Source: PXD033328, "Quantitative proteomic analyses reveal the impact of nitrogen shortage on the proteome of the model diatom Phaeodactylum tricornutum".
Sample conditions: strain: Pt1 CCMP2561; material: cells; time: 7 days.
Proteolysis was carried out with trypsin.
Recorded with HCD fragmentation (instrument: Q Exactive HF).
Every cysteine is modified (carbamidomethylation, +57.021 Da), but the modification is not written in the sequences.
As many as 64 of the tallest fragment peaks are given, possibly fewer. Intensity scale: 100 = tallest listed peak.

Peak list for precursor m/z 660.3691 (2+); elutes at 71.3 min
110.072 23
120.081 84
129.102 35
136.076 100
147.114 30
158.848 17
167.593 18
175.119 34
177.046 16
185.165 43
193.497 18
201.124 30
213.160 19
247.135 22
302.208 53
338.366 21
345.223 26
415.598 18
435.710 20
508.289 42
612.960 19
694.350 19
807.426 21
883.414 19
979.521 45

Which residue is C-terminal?
R, arginine.

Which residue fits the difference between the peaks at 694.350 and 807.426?
Gap 113.076: leucine or isoleucine (L/I), residue mass 113.084.

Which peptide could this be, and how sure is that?
IVQTALADFVSR [0.99]

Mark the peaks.
175.119: y1, 508.289: y4, 694.350: y6, 807.426: y7, 979.521: y9, 213.160: b2, 185.165: a2, 120.081: imm(F)

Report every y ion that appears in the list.
y1, y4, y6, y7 and y9.

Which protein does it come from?
ATPase of the ABC class C-terminal domain-containing protein (PTTT1_LOCUS3208, A0A8J9SDV1), residues 51 to 62.